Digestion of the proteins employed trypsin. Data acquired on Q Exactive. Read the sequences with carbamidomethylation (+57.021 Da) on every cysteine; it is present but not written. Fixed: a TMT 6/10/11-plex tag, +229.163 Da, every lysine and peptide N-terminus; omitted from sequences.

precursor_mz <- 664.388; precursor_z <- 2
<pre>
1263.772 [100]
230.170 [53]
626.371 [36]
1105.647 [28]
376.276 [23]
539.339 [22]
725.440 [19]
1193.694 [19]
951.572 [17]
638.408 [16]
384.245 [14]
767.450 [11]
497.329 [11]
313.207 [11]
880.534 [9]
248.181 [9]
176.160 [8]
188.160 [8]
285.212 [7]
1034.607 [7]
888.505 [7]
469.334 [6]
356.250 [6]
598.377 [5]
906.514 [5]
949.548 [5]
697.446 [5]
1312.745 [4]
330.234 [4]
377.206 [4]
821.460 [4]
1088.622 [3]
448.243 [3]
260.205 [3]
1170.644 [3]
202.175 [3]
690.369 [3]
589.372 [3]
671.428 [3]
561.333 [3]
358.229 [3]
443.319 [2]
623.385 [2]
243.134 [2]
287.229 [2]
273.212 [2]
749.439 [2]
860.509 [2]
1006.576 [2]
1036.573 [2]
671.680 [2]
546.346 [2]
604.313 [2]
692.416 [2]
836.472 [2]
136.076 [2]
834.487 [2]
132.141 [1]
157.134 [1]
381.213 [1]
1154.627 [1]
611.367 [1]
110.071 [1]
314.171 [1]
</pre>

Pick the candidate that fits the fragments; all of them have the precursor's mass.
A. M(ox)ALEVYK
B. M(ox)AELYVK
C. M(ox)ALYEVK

A, which is M(ox)ALEVYK.

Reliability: very high, 99%
Peak labels:
y1	376.276
y2	539.339
y3	638.408
y4	767.450
y5	880.534
y6	951.572
b1	377.206
b2	448.243
b4	690.369
y4-H2O	749.439
b2-CH4SO	384.245
b3-CH4SO	497.329
b4-CH4SO	626.371
b5-CH4SO	725.440
b6-CH4SO	888.505
ALE internal	314.171
imm. Y	136.076
tag ion	230.170